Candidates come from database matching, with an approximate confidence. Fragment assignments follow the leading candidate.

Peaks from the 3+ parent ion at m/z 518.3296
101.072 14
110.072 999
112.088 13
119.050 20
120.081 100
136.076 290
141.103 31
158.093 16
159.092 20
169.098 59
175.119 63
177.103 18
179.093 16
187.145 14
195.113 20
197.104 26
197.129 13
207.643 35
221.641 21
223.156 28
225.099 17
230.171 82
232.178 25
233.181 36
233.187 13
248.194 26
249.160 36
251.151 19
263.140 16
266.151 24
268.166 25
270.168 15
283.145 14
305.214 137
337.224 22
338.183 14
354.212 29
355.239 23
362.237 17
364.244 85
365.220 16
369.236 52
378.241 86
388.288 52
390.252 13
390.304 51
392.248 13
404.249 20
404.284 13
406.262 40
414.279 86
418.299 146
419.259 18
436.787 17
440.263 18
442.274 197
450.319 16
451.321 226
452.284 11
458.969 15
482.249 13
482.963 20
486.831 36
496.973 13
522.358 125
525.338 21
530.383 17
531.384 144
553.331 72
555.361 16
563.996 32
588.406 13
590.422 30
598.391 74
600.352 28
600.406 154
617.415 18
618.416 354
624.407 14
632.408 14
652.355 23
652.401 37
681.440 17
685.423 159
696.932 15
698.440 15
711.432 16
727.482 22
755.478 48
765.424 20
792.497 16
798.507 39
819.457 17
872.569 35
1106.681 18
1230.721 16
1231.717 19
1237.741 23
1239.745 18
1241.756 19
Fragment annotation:
y1+ +K[TMTpro]	451.321
y2+ +A	522.358
y3+ +Y	685.423
y4+ +I	798.507
b1+ +[TMTpro]-I	418.299
b2+ +L	531.384
b3+ +S	618.416
b4+ +H	755.478
b4++	378.241
b3-H2O+	600.406
b4-H2O++	369.236
a1+	390.304
a3+	590.422
a4+	727.482
int SH-CO	197.104
int HI-CO	223.156
int SH	225.099
int HI	251.151
int LSH	338.183
immonium H	110.072
immonium Y	136.076
intact tag	305.214
Leading candidate: [TMTpro]-ILSHIYAK[TMTpro] (prob. 99%)
Formula: C61[13C]14H123N13[15N]4O17 | From protein: Phosphorylase b kinase regulatory subunit alpha, liver isoform (Phka2, Q8BWJ3) | Position in protein: 478-485 | Organism: Mus musculus

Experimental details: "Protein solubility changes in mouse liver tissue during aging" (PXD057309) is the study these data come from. The sample was sourced from Mus musculus. Liver fractions run on short gels, in-gel trypsin digestion, TMT 18-plex labelling, pooled, basic pH reverse-phase offline fractionation, nano C18 acidic LC-MS/MS (90 min) in data-dependent HCD mode. The sample: run type: fraction series; material: liver; fraction: 15. Proteins were digested with trypsin. Measured on Orbitrap Exploris 480 (HCD).